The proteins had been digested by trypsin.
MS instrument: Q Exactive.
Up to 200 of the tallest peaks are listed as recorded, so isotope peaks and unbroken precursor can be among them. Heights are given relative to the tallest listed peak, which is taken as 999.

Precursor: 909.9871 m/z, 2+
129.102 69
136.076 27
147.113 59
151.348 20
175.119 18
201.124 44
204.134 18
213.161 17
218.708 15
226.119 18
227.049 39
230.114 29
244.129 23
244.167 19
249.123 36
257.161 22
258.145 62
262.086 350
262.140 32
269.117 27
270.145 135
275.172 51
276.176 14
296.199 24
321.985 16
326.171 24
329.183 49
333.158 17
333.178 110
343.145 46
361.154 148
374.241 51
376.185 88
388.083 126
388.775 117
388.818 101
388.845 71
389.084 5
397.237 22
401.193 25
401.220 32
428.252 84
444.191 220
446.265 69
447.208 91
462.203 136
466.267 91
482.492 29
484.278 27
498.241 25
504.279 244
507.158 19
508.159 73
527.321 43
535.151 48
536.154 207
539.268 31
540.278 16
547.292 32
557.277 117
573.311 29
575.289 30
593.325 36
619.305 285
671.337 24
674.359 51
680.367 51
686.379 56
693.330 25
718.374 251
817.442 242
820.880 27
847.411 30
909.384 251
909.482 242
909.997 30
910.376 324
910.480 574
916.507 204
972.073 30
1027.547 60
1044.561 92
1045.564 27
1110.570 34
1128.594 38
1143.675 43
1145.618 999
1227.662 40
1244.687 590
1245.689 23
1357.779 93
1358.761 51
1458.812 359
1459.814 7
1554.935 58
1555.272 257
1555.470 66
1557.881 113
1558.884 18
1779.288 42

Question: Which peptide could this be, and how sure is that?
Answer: TC(+57.02)VTLVTQVVVDKNDK (confidence 99%)

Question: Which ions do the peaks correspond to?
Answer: 147.113 y1; 262.140 y2; 376.185 y3; 504.279 y4; 619.305 y5; 718.374 y6; 817.442 y7; 916.507 y8; 1044.561 y9; 1145.618 y10; 573.311 y10++; 1244.687 y11; 1357.779 y12; 1458.812 y13; 1557.881 y14; 262.086 b2; 361.154 b3; 462.203 b4; 575.289 b5; 674.359 b6; 129.102 y1-H2O; 244.129 y2-H2O; 1027.547 y9-NH3; 1128.594 y10-NH3; 1227.662 y11-NH3; 343.145 b3-H2O; 444.191 b4-H2O; 557.277 b5-H2O; 333.158 a3; 547.292 a5; 201.124 internal VT; 213.161 internal LV; 230.114 internal TQ; 329.183 internal VTQ; 428.252 internal VTQV; 1045.564 y9 isotope; 1245.689 y11 isotope; 1459.814 y13 isotope; 1558.884 y14 isotope

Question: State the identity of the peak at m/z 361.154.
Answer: Ion: b3. m/z: 361.154. Corresponds to the first 3 residues (TCV), charge 1+.

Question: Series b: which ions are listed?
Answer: b2, b3, b4, b5 and b6.

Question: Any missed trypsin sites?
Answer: Number missed: 1, directly after K13.